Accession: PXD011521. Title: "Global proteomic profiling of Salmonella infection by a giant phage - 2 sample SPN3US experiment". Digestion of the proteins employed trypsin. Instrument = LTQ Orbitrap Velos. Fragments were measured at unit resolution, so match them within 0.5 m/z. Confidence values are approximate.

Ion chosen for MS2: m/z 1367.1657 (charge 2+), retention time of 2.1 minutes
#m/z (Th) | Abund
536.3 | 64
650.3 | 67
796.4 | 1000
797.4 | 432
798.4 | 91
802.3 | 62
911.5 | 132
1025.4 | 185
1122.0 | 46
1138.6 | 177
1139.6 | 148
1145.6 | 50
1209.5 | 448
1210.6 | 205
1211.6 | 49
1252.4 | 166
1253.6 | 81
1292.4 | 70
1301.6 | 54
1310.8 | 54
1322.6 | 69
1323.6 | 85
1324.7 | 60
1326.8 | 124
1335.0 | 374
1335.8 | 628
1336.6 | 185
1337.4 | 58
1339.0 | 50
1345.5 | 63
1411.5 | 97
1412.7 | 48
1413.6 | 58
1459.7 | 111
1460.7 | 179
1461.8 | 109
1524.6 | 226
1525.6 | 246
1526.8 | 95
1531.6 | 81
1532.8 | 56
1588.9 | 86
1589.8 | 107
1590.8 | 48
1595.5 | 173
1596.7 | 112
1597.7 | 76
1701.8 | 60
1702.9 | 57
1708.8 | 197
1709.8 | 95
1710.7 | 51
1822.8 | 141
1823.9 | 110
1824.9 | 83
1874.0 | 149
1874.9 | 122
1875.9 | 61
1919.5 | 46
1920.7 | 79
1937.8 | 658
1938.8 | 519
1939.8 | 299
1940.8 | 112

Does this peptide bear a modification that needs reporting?
Yes, this peptide carries oxidation on M8.

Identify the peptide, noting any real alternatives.
DDLLEVAM(+15.99)ELEHIALNDPYFIEK, 99%

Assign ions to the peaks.
y_4 = 536.3 | y_6 = 796.4 | y_6 13C = 797.4 | y_7 = 911.5 | y_8 = 1025.4 | y_9 = 1138.6 | y_9 13C = 1139.6 | b_10 = 1145.6 | y_10 = 1209.5 | y_10 13C = 1210.6 | y_21²⁺ = 1252.4 | y_11 = 1322.6 | b_12 = 1411.5 | b_12 13C = 1412.7 | y_12 = 1459.7 | b_13 = 1524.6 | b_13 13C = 1525.6 | y_13 = 1588.9 | y_13 13C = 1589.8 | b_14 = 1595.5 | b_14 13C = 1596.7 | y_14 = 1701.8 | y_14 13C = 1702.9 | b_15 = 1708.8 | b_15 13C = 1709.8 | b_16 = 1822.8 | b_16 13C = 1823.9 | b_17 = 1937.8 | b_17 13C = 1938.8

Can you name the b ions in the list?
b10, b12, b13, b14, b15, b16 and b17.

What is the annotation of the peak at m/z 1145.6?
The peak at m/z 1145.6 is b_10: the first 10 residues (DDLLEVAMEL), charge 1+.

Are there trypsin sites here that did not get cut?
Missed sites: 0.

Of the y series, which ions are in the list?
y4, y6, y7, y8, y9, y10, y11, y12, y13, y14 and y21.